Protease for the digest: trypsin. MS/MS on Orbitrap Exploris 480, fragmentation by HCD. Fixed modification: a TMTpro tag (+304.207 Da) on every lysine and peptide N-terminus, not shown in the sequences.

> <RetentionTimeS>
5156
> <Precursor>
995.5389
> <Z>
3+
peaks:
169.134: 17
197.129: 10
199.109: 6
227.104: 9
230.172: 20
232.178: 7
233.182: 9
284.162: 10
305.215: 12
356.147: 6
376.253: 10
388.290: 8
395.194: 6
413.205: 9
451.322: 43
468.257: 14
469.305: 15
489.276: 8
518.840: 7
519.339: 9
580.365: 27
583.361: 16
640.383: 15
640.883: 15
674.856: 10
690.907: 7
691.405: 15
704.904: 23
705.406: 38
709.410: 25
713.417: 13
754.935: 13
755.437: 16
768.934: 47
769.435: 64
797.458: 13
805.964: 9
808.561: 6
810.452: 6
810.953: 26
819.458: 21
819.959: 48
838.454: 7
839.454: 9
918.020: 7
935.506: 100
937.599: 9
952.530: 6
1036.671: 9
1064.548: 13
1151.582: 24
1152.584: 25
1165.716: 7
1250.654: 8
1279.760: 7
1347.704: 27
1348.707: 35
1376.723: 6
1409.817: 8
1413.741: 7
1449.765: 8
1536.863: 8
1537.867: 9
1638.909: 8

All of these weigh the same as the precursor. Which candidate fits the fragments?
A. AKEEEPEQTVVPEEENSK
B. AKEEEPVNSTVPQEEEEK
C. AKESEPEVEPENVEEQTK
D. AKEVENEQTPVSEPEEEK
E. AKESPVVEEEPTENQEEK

Option D, AKEVENEQTPVSEPEEEK. How many b and y ions match? 5 for A, 8 for B, 5 for C, 24 for D and 7 for E.

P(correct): 99%
Matched peaks: 935.506 y5 | 769.435 b8(2+) isotope | 768.934 b8(2+) | 451.322 y1 | 705.406 b7(2+) isotope | 1348.707 y9 isotope | 1347.704 y9 | 580.365 y2 | 1152.584 y7 isotope | 709.410 y3 | 1151.582 y7 | 704.904 b7(2+) | 819.458 b9(2+) | 169.134 int PV-CO | 583.361 b5(2+) | 469.305 b3(2+) | 691.405 y3-H2O | 640.883 b6(2+) isotope | 640.383 b6(2+) | 468.257 y5(2+) | 1064.548 y6 | 305.215 tag ion | 197.129 int PV | 376.253 b1 | 284.162 int PVS | 937.599 b3 | 1537.867 b8 isotope | 227.104 int EP | 413.205 int PVSE | 519.339 b4(2+) isotope | 1036.671 b4 | 1536.863 b8 | 1250.654 y8 | 518.840 b4(2+) | 1279.760 b6 | 838.454 y4 | 1165.716 b5 | 356.147 int EPE | 808.561 b2 | 952.530 b12-NH3(2+) | 199.109 int TP | 810.452 b9-H2O(2+)